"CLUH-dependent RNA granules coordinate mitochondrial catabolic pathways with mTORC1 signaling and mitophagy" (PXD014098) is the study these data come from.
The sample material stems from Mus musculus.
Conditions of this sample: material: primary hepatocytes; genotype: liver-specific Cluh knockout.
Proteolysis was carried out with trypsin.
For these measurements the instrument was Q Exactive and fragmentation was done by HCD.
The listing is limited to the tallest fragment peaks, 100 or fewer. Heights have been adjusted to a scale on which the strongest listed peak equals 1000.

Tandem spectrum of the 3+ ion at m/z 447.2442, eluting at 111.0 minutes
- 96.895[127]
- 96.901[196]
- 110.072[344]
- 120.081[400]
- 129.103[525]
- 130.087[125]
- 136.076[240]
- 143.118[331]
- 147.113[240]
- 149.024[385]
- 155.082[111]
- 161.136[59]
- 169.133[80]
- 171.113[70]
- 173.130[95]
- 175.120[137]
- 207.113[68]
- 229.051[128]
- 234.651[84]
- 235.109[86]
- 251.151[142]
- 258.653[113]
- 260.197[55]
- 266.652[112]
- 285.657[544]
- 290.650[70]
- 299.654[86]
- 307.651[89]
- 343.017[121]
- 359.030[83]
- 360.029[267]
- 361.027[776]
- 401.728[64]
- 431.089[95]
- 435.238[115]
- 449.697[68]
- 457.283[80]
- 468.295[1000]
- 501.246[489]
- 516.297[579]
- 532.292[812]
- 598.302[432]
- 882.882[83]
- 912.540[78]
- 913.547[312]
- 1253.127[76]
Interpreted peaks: 175.12 y(1), 435.24 y(3), 532.29 y(4), 266.65 y(4)^2, 251.15 b(2), 501.25 b(4), 598.30 b(5), 299.65 b(5)^2, 468.30 y(4)-64, 234.65 y(4)-64^2, 290.65 b(5)-18^2, 110.07 imm(H), 136.08 imm(Y)
Candidate peptides:
1) IHYSPPLPM[Oxidation]LR (very strong)
Modifications: oxidation on M9; Mass error: -0.8 ppm; Bond coverage: 6 of 10; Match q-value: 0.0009; From protein: Amine oxidase [flavin-containing] B (Maob, Q8BW75); Protein's organism: Mus musculus; Neutral mass: 1338.711 Da; Order not fixed by the main ion series: I1-H2, Y3-S4, P6-L7, M9-L10